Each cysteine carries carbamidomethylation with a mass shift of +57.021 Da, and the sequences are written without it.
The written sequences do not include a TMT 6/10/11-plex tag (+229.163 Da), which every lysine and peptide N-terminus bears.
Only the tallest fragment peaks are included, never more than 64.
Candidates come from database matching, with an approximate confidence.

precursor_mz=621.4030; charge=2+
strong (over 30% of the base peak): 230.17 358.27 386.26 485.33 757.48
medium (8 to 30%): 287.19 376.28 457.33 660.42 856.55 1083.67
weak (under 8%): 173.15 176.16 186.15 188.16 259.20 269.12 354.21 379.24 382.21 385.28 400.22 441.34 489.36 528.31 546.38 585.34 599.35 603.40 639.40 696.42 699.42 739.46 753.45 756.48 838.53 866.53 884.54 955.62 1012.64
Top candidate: GVVPGGGLK
Match confidence: very high
Modified residues: only the fixed ones | Monoisotopic mass: 1240.7909 Da | Bond coverage: 8 of 8 | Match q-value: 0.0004 | Protein match: Eukaryotic translation initiation factor 3 subunit J (EIF3J, O75822) | Organism: Homo sapiens | Precursor neutral mass: 1240.791 Da | Order not fixed by the main ion series: none
Peaks accounted for:
m/z 757.48: y6
m/z 386.26: b2
m/z 485.33: b3
m/z 358.27: a2
m/z 230.17: tag ion
m/z 287.19: b1
m/z 457.33: a3
m/z 376.28: y1
m/z 660.42: y5
m/z 856.55: y7
m/z 603.40: y4
m/z 546.38: y3
m/z 753.45: b7
m/z 489.36: y2
m/z 382.21: internal PGGGL
m/z 259.20: a1
m/z 866.53: b8
m/z 838.53: a8
m/z 269.12: internal PGGG
m/z 639.40: b5
m/z 379.24: y6^2
m/z 696.42: b6
m/z 955.62: y8

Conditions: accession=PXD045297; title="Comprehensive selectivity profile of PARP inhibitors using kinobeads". This one is from Homo sapiens. Sample conditions: material: lysate mix of HEK293, K-562, HepG2 cells and placenta; method: kinobeads pull-down, TMT labelled. Proteins were subjected to digestion with trypsin.